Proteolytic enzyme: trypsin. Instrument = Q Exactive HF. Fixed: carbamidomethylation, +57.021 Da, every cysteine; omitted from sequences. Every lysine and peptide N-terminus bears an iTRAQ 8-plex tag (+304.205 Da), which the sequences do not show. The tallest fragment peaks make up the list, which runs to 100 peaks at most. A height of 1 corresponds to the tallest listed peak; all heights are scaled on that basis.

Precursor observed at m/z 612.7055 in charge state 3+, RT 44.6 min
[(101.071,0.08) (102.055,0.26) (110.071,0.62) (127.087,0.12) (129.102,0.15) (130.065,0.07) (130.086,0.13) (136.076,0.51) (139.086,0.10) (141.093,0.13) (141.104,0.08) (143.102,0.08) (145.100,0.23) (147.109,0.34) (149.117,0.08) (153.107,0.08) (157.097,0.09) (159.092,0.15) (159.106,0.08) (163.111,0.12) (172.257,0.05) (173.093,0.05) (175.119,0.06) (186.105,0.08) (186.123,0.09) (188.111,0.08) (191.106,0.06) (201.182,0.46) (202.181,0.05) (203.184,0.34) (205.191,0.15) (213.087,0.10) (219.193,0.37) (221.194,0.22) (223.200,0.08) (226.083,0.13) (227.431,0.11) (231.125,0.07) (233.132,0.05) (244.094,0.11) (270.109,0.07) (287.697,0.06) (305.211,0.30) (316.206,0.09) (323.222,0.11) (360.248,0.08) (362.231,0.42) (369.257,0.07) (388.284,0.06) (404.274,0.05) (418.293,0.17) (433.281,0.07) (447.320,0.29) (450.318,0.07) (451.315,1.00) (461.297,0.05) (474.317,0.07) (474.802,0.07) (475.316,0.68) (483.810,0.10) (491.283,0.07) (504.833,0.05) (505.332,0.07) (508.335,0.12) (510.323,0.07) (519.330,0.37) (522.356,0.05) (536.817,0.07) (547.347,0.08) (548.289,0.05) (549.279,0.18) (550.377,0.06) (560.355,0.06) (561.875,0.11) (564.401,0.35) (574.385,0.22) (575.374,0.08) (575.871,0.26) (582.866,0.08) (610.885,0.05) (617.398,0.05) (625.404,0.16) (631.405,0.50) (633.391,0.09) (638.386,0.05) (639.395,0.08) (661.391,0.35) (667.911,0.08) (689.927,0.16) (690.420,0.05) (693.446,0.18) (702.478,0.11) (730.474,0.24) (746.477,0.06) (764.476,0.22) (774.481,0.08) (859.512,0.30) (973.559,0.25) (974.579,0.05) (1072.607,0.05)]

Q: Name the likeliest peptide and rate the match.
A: GIVGVENVAELK [firm, 99%]

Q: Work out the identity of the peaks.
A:
102.06,immonium E
305.21,cleaved tag
362.23,b1
447.32,a2
451.32,y1
475.32,b2
564.40,y2
574.39,b3
631.41,b4
693.45,y3
702.48,a5
730.47,b5
764.48,y4
859.51,b6
973.56,b7

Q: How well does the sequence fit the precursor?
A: Theoretical m/z 612.7065; mass error -1.7 ppm.